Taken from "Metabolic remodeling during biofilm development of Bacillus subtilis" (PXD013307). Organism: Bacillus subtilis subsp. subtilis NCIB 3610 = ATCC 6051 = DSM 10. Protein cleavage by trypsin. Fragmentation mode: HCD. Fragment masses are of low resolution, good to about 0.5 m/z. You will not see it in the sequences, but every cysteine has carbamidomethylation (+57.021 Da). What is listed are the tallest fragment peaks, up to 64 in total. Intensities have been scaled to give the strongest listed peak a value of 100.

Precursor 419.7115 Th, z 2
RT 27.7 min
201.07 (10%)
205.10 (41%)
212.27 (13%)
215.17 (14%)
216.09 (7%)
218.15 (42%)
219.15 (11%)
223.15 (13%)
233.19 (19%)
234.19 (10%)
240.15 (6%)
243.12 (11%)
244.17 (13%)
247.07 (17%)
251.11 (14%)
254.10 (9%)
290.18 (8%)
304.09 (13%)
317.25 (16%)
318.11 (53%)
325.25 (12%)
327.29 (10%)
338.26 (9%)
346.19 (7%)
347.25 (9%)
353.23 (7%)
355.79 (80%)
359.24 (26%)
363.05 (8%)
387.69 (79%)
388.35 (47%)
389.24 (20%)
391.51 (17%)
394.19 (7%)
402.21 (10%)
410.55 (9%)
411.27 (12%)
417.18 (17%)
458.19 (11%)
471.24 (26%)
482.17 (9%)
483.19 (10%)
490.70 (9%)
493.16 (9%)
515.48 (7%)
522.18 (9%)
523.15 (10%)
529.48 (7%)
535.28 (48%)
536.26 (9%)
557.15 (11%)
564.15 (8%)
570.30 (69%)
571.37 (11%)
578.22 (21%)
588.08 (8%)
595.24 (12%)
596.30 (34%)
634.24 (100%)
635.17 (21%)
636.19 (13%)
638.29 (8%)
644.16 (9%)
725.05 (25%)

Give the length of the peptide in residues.
Length: 8 residues.

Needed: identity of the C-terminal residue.
Lysine, written K.

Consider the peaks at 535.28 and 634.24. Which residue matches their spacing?
The interval measures 98.96 and matches valine (V), residue mass 99.07.

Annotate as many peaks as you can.
y2 +AK = 218.15; y3 +V = 317.25; y4 +A = 388.35; y5 +M(+15.99) = 535.28; y6 +V = 634.24; y6^2 = 318.11; b2 +GM(+15.99) = 205.10; b3 +V = 304.09; b5 +M(+15.99)A = 522.18; y5 isotope = 536.26; y6 isotope = 635.17

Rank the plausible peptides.
GM(+15.99)VM(+15.99)AVAK
Posterior probability: 0.99
Other contenders: nothing close

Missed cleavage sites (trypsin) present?
None.